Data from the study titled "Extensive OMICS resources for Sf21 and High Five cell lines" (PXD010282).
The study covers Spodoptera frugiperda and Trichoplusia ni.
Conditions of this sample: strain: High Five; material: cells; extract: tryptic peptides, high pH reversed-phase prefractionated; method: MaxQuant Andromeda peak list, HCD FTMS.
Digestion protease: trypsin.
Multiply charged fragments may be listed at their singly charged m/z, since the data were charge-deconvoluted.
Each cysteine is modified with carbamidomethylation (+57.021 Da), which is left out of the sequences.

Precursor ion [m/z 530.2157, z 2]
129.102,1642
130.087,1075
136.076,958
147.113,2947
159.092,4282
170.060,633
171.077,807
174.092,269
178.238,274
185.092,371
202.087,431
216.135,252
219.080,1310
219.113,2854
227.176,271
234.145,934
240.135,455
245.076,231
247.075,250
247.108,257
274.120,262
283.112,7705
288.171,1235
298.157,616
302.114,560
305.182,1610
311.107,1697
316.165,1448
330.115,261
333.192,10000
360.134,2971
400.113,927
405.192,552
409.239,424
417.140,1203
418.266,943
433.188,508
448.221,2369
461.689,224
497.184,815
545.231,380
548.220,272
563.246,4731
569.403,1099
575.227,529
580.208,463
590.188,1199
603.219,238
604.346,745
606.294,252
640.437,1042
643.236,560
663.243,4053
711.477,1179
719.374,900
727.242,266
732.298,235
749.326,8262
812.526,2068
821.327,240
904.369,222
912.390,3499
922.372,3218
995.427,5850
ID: M[Oxidation]YWDDWK, probability 99%
Modifications: oxidation on M1; Calculated monoisotopic mass: 1058.4168 Da; Explained intensity: 61%; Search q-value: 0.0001; Observed mass: 1058.417 Da; Stretches of unproven order: none
Matched peaks: y1-H2O at 129.10 | y1-NH3 at 130.09 | imm. Y at 136.08 | y1 at 147.11 | imm. W at 159.09 | b2-CH4SO at 247.11 | internal WD-CO at 274.12 | a2 at 283.11 | internal WD at 302.11 | b2 at 311.11 | y2-NH3 at 316.17 | y2 at 333.19 | internal WDD at 417.14 | b3-CH4SO at 433.19 | y3 at 448.22 | b3 at 497.18 | y4-H2O at 545.23 | y4 at 563.25 | internal YWDD at 580.21 | internal WDDW at 603.22 | b5-CH4SO at 663.24 | b5 at 727.24 | y5-NH3 at 732.30 | y5 at 749.33 | y6 at 912.39